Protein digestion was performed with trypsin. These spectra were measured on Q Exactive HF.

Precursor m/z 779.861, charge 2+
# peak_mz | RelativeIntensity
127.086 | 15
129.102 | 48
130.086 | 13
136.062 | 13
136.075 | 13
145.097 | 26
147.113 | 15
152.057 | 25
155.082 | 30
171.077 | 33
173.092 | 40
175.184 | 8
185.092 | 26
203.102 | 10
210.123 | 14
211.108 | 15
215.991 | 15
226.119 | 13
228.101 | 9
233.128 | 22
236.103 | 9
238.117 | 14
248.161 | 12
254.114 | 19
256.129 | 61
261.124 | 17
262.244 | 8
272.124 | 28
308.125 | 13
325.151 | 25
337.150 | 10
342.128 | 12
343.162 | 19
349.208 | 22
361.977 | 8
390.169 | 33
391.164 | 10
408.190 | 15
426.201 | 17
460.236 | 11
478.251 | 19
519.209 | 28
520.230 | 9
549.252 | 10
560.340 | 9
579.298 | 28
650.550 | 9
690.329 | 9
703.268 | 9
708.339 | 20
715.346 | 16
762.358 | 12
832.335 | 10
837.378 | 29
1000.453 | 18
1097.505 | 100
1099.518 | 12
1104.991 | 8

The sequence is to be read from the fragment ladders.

Precursor at m/z 779.861 and 2+, hence neutral mass 1557.707 Da.

y series, read from the C-terminus, beginning at water plus a proton (19.018):
y1 147.113: +128.095 = K
y2 248.161: +101.048 = T
y3 349.208: +101.047 = T
y4 478.251: +129.043 = E
y5 579.298: +101.047 = T
y6 708.339: +129.041 = E
y7 837.378: +129.039 = E
y8 1000.453: +163.075 = Y
y9 1097.505: +97.052 = P
Final y -> MH+: 461.21 = a gap of unknown composition

These steps get as far as {461.21}PYEETETTK, leaving the gaps open.

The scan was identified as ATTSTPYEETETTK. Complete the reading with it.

The gap of 461.21 is ATTST, calculated 461.212.
Whole peptide: calculated 1557.705 Da, measured 1557.707.

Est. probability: 99%
Peak identities:
y9: 1097.505
b3-H2O: 256.129
y1-H2O: 129.102
b2: 173.092
internal-PYE: 390.169
b2-H2O: 155.082
y7: 837.378
internal-PYEE: 519.209
y5: 579.298
internal-TT-H2O: 185.092
a2: 145.097
internal-PY-CO: 233.128
y3: 349.208
y6: 708.339
y4: 478.251
b4-H2O: 343.162
y8: 1000.453
internal-PY: 261.124
y1: 147.113
y1-NH3: 130.086
imm(Y): 136.075
y2: 248.161
y4-H2O: 460.236
y9^2+: 549.252
internal-TT: 203.102
y6-H2O: 690.329